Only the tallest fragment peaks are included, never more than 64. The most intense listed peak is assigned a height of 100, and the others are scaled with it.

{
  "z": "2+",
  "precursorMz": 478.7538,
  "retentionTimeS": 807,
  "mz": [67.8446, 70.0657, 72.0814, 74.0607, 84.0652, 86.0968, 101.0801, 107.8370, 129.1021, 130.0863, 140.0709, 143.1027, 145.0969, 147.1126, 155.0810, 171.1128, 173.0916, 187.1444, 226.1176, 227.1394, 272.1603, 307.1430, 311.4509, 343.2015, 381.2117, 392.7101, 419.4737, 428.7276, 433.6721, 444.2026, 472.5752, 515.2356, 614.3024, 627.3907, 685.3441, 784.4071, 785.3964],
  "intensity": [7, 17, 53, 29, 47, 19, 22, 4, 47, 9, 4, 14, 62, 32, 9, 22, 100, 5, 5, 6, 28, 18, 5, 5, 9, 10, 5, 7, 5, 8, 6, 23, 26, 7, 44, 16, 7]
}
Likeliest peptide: TAVAVAHC(+57.02)K - very high, 99%
Elemental formula: C40H69N13O12S
Monoisotopic mass: 955.4909 Da
Order not fixed by the main ion series: T1-A2
Ions assigned: 147.1126 is y1, 307.1430 is y2, 444.2026 is y3, 515.2356 is y4, 614.3024 is y5, 685.3441 is y6, 784.4071 is y7, 392.7101 is y7++, 173.0916 is b2, 272.1603 is b3, 343.2015 is b4, 129.1021 is y1-H2O, 130.0863 is y1-NH3, 155.0810 is b2-H2O, 74.0607 is a1, 145.0969 is a2, 171.1128 is internal-AV, 72.0814 is imm(V)

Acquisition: The specimen is from Musa AAB Group. The sample: material: fruit pulp; extract: phenol extraction, ammonium acetate precipitation, tryptic digest. Proteins were subjected to digestion with trypsin. Mass spectrometer: Q Exactive.